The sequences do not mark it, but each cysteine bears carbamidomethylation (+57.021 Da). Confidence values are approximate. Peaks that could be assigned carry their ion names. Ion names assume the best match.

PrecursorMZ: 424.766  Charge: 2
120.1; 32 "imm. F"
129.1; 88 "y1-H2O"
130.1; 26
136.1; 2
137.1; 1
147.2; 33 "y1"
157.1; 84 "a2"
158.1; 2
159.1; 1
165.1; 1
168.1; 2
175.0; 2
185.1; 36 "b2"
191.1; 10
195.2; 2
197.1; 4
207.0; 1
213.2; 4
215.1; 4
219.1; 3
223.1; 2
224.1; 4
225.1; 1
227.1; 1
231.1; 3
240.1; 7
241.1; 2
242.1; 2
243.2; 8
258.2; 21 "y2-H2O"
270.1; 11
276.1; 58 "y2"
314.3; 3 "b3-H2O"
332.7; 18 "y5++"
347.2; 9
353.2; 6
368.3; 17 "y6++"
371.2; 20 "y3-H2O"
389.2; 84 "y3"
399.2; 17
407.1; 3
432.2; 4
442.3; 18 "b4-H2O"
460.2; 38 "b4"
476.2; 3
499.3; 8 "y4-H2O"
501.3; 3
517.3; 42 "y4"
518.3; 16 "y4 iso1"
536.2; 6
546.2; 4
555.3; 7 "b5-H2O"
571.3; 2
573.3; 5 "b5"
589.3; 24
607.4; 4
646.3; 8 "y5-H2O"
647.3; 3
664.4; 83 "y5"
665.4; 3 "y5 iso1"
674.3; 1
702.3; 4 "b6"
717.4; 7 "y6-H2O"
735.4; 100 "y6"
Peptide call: LAFKLEK (95%); alternatively LAKFIEK (5%)
The evidence is split between these peptides.
Chemical formula: C41H69N9O10 | Calculated monoisotopic mass: 847.5167 Da | Explained intensity: 81% | Bond coverage: 6 of 6 | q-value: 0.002 | Stretches of unproven order: none

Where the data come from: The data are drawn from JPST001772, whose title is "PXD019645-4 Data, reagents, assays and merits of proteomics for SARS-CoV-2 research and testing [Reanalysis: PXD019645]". The proteins were cleaved with trypsin. Measured on Orbitrap Fusion Lumos. Fragments were measured at unit resolution, so match them within 0.5 m/z.